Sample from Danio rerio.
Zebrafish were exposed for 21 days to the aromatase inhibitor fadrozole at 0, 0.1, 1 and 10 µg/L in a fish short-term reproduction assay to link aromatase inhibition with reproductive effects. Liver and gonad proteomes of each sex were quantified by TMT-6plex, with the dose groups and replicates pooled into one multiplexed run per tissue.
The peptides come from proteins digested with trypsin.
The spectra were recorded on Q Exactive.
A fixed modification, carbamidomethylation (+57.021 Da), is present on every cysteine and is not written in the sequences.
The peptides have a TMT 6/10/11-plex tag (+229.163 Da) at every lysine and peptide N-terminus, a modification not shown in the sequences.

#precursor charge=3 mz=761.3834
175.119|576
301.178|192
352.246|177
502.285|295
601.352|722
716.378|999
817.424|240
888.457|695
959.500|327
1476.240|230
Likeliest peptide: GTGGVDTAAVGSTFDISNLDR
Chance of being right: 90%
Alternative assignments: n/a
Modifications: only the fixed ones
Chemical formula: C93[13C]4H157N26[15N]O36
Calculated monoisotopic mass: 2281.1389 Da
Mass error: -4.6 ppm
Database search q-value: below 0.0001
Protein: Creatine kinase U-type, mitochondrial (ckmt1, Q7ZUN7)
Protein's organism: Danio rerio
Observed mass: 2281.128 Da
Order not shown by the fragments: G1-G4, V10-D20
Fragment annotation: 175.119 y1, 502.285 b4, 601.352 b5, 716.378 b6, 817.424 b7, 888.457 b8, 959.500 b9